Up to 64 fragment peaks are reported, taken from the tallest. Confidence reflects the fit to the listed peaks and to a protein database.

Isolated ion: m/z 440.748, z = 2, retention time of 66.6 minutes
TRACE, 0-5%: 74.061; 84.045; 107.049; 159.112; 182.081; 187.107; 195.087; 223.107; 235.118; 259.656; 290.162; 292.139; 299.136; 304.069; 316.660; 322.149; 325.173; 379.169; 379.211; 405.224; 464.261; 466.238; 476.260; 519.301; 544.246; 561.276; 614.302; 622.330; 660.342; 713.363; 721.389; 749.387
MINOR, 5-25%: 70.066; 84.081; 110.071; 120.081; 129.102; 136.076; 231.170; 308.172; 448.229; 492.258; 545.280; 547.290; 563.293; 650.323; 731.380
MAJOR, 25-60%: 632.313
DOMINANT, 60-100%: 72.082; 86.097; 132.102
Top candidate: SPHGIASVL
ID confidence: 99%
Mods: none
Elemental formula: C39H65N11O12
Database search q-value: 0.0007
Protein match: Glia-derived nexin (SERPINE2, P07093)
Observed mass: 879.481 Da
Annotation:
  86.097 imm L/I
  72.082 imm V
  132.102 y1
  632.313 b7-H2O
  650.323 b7
  731.380 b8-H2O
  563.293 b6
  70.066 imm P
  492.258 b5
  308.172 int. HGI
  231.170 y2
  545.280 b6-H2O
  110.071 imm H
  322.149 b3
  195.087 int. HG
  476.260 int. PHGIA
  749.387 b8
  159.112 int. SV-CO
  379.169 b4
  379.211 int. HGIA
  316.660 b7-H2O++
  622.330 a7
  405.224 int. PHGI
  464.261 a5
  235.118 int. PH
  187.107 int. SV
  292.139 int. PHG

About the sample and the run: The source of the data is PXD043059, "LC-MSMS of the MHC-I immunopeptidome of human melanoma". Source species: Homo sapiens. The study maps the MHC class I immunopeptidome of human melanoma to identify tumor antigens for immunotherapy. HLA class I-bound peptides were immunopurified and sequenced by LC-MS/MS, and the peptides were identified against sample-specific databases built from RNA-sequencing. The deposited runs come from several melanoma samples (cell lines or tumor tissues), each injected once or twice, with no treatment groups. Sample details: extract: MHC class I immunoprecipitated peptides. Measurement was carried out with no protease digestion. The measurements were made on orbitrap.